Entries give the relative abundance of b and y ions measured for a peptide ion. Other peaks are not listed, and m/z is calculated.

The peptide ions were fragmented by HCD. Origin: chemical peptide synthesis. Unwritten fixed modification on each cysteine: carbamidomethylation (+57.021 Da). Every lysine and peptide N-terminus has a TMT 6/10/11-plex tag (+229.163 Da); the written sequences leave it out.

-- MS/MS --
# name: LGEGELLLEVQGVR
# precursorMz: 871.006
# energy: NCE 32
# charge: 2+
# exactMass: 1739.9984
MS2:
mass_to_charge=175.119 abundance=67 label=y(1)
mass_to_charge=343.254 abundance=67 label=b(1)
mass_to_charge=529.318 abundance=67 label=b(3)
mass_to_charge=558.336 abundance=67 label=y(5)
mass_to_charge=715.382 abundance=67 label=b(5)
mass_to_charge=800.462 abundance=33 label=y(7)
mass_to_charge=828.466 abundance=67 label=b(6)
mass_to_charge=913.547 abundance=33 label=y(8)
mass_to_charge=941.551 abundance=67 label=b(7)
mass_to_charge=1026.631 abundance=33 label=y(9)
mass_to_charge=1054.635 abundance=33 label=b(8)
mass_to_charge=1183.677 abundance=67 label=b(9)
mass_to_charge=1212.695 abundance=67 label=y(11)
mass_to_charge=1398.759 abundance=100 label=y(13)

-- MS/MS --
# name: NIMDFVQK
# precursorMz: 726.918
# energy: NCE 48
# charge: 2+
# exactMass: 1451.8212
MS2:
mass_to_charge=344.213 abundance=100 label=b(1)
mass_to_charge=376.276 abundance=23 label=y(1)
mass_to_charge=457.297 abundance=24 label=b(2)
mass_to_charge=504.334 abundance=15 label=y(2)
mass_to_charge=588.338 abundance=8 label=b(3)
mass_to_charge=603.403 abundance=4 label=y(3)
mass_to_charge=703.365 abundance=45 label=b(4)
mass_to_charge=750.471 abundance=4 label=y(4)
mass_to_charge=850.433 abundance=7 label=b(5)
mass_to_charge=865.498 abundance=2 label=y(5)
mass_to_charge=949.501 abundance=2 label=b(6)

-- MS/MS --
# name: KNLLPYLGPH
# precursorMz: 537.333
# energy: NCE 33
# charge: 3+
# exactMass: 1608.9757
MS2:
mass_to_charge=156.077 abundance=32 label=y(1)
mass_to_charge=253.130 abundance=35 label=y(2)
mass_to_charge=294.218 abundance=4 label=b(1)(2+)
mass_to_charge=310.151 abundance=26 label=y(3)
mass_to_charge=342.179 abundance=1 label=y(6)(2+)
mass_to_charge=351.239 abundance=7 label=b(2)(2+)
mass_to_charge=407.781 abundance=34 label=b(3)(2+)
mass_to_charge=423.235 abundance=8 label=y(4)
mass_to_charge=464.323 abundance=100 label=b(4)(2+)
mass_to_charge=512.850 abundance=18 label=b(5)(2+)
mass_to_charge=586.298 abundance=1 label=y(5)
mass_to_charge=587.428 abundance=1 label=b(1)
mass_to_charge=594.381 abundance=82 label=b(6)(2+)
mass_to_charge=650.923 abundance=25 label=b(7)(2+)
mass_to_charge=679.434 abundance=66 label=b(8)(2+)
mass_to_charge=683.351 abundance=12 label=y(6)
mass_to_charge=701.471 abundance=1 label=b(2)
mass_to_charge=796.435 abundance=1 label=y(7)
mass_to_charge=814.555 abundance=3 label=b(3)
mass_to_charge=927.639 abundance=10 label=b(4)

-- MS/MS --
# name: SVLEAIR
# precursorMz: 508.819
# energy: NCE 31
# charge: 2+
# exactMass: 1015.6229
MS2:
mass_to_charge=175.119 abundance=77 label=y(1)
mass_to_charge=288.203 abundance=2 label=y(2)
mass_to_charge=317.202 abundance=12 label=b(1)
mass_to_charge=359.240 abundance=51 label=y(3)
mass_to_charge=416.271 abundance=15 label=b(2)
mass_to_charge=488.283 abundance=5 label=y(4)
mass_to_charge=529.355 abundance=19 label=b(3)
mass_to_charge=601.367 abundance=10 label=y(5)
mass_to_charge=658.397 abundance=81 label=b(4)
mass_to_charge=700.435 abundance=13 label=y(6)
mass_to_charge=729.434 abundance=100 label=b(5)
mass_to_charge=842.518 abundance=36 label=b(6)

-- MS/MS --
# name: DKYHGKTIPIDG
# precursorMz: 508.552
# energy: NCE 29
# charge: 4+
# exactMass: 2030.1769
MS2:
mass_to_charge=191.066 abundance=8 label=y(2)
mass_to_charge=345.197 abundance=1 label=b(1)
mass_to_charge=401.203 abundance=15 label=y(4)
mass_to_charge=433.263 abundance=3 label=b(3)(2+)
mass_to_charge=472.957 abundance=4 label=b(6)(3+)
mass_to_charge=501.792 abundance=3 label=b(4)(2+)
mass_to_charge=506.640 abundance=15 label=b(7)(3+)
mass_to_charge=544.334 abundance=100 label=b(8)(3+)
mass_to_charge=576.685 abundance=4 label=b(9)(3+)
mass_to_charge=614.380 abundance=18 label=b(10)(3+)
mass_to_charge=652.722 abundance=3 label=b(11)(3+)

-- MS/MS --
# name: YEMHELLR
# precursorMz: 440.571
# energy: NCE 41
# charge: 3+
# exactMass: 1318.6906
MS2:
mass_to_charge=175.119 abundance=50 label=y(1)
mass_to_charge=288.203 abundance=8 label=y(2)
mass_to_charge=334.198 abundance=7 label=y(5)(2+)
mass_to_charge=393.234 abundance=42 label=b(1)
mass_to_charge=395.691 abundance=2 label=b(4)(2+)
mass_to_charge=401.287 abundance=24 label=y(3)
mass_to_charge=460.213 abundance=2 label=b(5)(2+)
mass_to_charge=522.276 abundance=100 label=b(2)
mass_to_charge=530.330 abundance=35 label=y(4)
mass_to_charge=653.317 abundance=29 label=b(3)
mass_to_charge=667.389 abundance=11 label=y(5)
mass_to_charge=798.429 abundance=4 label=y(6)
mass_to_charge=927.472 abundance=2 label=y(7)

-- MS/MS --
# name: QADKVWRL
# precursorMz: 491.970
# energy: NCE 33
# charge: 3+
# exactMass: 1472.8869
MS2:
mass_to_charge=132.102 abundance=6 label=y(1)
mass_to_charge=288.203 abundance=3 label=y(2)
mass_to_charge=358.229 abundance=11 label=b(1)
mass_to_charge=429.266 abundance=4 label=b(2)
mass_to_charge=451.279 abundance=41 label=b(4)(2+)
mass_to_charge=465.808 abundance=79 label=y(5)(2+)
mass_to_charge=474.282 abundance=4 label=y(3)
mass_to_charge=500.813 abundance=100 label=b(5)(2+)
mass_to_charge=523.321 abundance=4 label=y(6)(2+)
mass_to_charge=544.293 abundance=43 label=b(3)
mass_to_charge=558.840 abundance=18 label=y(7)(2+)
mass_to_charge=573.351 abundance=2 label=y(4)
mass_to_charge=593.853 abundance=35 label=b(6)(2+)

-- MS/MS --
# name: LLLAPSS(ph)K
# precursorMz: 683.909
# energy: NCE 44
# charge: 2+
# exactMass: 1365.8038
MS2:
mass_to_charge=343.254 abundance=100 label=b(1)
mass_to_charge=376.276 abundance=18 label=y(1)
mass_to_charge=456.338 abundance=84 label=b(2)
mass_to_charge=569.422 abundance=52 label=b(3)
mass_to_charge=640.460 abundance=28 label=b(4)

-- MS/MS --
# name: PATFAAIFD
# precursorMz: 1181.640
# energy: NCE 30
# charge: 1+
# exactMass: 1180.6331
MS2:
mass_to_charge=398.260 abundance=20 label=b(2)
mass_to_charge=499.308 abundance=27 label=b(3)
mass_to_charge=646.376 abundance=40 label=b(4)
mass_to_charge=717.413 abundance=58 label=b(5)
mass_to_charge=788.450 abundance=100 label=b(6)
mass_to_charge=901.534 abundance=59 label=b(7)
mass_to_charge=1048.603 abundance=15 label=b(8)